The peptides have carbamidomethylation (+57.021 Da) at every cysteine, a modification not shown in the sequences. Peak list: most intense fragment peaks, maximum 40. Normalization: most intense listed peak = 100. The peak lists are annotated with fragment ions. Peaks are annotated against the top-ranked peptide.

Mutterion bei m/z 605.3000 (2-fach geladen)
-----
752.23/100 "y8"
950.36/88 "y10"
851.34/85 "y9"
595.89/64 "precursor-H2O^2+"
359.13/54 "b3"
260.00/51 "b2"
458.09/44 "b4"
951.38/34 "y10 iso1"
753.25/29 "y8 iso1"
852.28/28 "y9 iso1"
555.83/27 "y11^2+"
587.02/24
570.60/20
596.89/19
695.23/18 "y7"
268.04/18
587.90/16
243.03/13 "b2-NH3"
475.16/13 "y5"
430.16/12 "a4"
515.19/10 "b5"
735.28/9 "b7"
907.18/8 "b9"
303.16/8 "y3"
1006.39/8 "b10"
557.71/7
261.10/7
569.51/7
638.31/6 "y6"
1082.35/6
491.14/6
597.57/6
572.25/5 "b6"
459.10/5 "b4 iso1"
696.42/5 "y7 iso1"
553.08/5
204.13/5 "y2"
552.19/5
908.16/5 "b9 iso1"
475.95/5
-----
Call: VCVVGGYGDVGK (very strong, 99%)
Molecular formula: C52H84N14O17S; Monoisotopic mass: 1208.5860 Da; Mass error: -0.4 ppm; Explained intensity: 83%; Backbone bonds with an ion: 9 of 11; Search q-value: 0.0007; Measured neutral mass: 1208.585 Da; Order not fixed by the main ion series: G8-D9, G11-K12

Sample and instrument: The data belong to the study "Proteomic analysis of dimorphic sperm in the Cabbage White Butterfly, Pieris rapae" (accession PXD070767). The material is from Pieris rapae rapae. The digestion used trypsin. Precursors were fragmented using CID; instrument: Orbitrap Fusion Lumos. Expect fragment mass errors of up to 0.5 m/z.